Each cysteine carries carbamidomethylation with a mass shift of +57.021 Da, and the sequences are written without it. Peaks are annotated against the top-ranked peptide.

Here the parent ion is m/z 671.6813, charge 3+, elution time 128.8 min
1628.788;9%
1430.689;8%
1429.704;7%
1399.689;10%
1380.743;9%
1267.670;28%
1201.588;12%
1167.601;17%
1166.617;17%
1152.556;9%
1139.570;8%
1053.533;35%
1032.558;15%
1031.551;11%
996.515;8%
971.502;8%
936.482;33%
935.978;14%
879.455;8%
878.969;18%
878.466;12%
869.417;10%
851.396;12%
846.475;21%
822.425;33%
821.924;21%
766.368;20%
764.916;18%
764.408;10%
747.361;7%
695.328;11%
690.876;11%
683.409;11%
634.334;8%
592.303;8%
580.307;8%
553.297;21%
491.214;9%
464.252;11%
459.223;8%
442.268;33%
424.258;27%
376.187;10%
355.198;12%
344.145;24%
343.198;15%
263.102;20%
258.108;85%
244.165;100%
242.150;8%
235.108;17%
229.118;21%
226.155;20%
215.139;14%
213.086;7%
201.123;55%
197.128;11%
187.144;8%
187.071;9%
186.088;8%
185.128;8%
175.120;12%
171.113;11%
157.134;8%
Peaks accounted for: no ion series assigned
Peptide call: no confident match
Measured neutral mass: 2012.022 Da

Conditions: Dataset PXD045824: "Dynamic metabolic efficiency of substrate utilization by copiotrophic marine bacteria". The study covers Alteromonas macleodii and Ruegeria pomeroyi DSS-3. Conditions of this sample: strain: DSS-3; material: cells; medium: acetate. Proteolytic enzyme: trypsin. Acquisition instrument: Orbitrap Fusion.